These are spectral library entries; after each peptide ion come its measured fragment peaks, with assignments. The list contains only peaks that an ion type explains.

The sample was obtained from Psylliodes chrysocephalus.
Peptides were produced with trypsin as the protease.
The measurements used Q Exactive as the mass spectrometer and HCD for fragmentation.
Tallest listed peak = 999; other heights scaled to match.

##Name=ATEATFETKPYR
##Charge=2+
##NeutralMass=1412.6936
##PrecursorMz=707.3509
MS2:
102.055 177 imm. E
120.080 175 imm. F
145.097 285 a2
155.081 459 b2-H2O
173.092 575 b2
175.119 406 y1
201.087 100 int. EA
231.096 106 int. TE
284.123 819 b3-H2O
302.134 506 b3
355.159 123 b4-H2O
373.171 246 b4
435.234 999 y3
456.206 195 b5-H2O
470.745 140 y7++
474.218 154 b5
521.272 289 y8++
547.786 117 y9-H2O++
548.280 60 y9-NH3++
556.789 542 y9++
563.327 282 y4
603.282 151 b6-H2O
612.306 344 y10-H2O++
612.800 161 y10-NH3++
621.310 520 y10++
664.380 609 y5
671.832 297 y11++
698.349 549 precursor-H2O++
793.420 740 y6
940.489 953 y7
1041.533 949 y8
1112.572 483 y9
1241.621 295 y10
END
Reliability: 0.99

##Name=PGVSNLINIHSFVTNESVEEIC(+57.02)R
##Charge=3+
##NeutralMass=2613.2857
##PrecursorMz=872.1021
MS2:
201.122 276 int. VT
228.134 263 int. NL
243.133 263 int. EI
254.150 858 b3
341.181 296 b4
448.235 230 y3
523.290 355 b10++
557.800 246 b11-H2O++
566.810 566 b11++
568.306 327 b6
577.272 262 y4
631.337 394 b12-H2O++
640.340 284 b12++
689.875 321 b13++
706.314 497 y5
805.383 307 y6
853.896 449 y14++
861.935 237 b16++
866.088 264 precursor-H2O+++
866.436 577 precursor-NH3+++
892.416 637 y7
908.508 318 b9
1021.465 374 y8
1023.996 268 y17++
1135.505 420 y9
1181.084 506 y20++
1236.544 999 y10
1335.606 346 y11
1482.680 276 y12
1569.708 438 y13
END
Reliability: 0.99

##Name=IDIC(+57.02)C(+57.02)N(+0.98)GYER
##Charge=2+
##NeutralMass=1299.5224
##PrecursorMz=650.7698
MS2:
133.043 197 imm. C(cam)
136.076 55 imm. Y
175.119 331 y1
201.123 464 a2
229.118 838 b2
246.126 70 int. IC(+57.02)-CO
274.122 223 int. IC(+57.02)
304.161 69 y2
321.067 71 int. C(+57.02)C(+57.02)
342.202 199 b3
389.149 121 int. DIC(+57.02)
467.220 73 y3
471.162 73 y7-H2O++
474.237 30 a4
480.170 501 y7++
502.228 31 b4
524.246 636 y4
536.714 168 y8++
549.180 52 int. DIC(+57.02)C(+57.02)
621.259 60 y5-H2O
622.246 32 y5-NH3
639.272 551 y5
782.277 29 y6-NH3
799.304 947 y6
942.310 30 y7-NH3
959.334 999 y7
1072.420 317 y8
1187.443 424 y9
END
Reliability: 0.99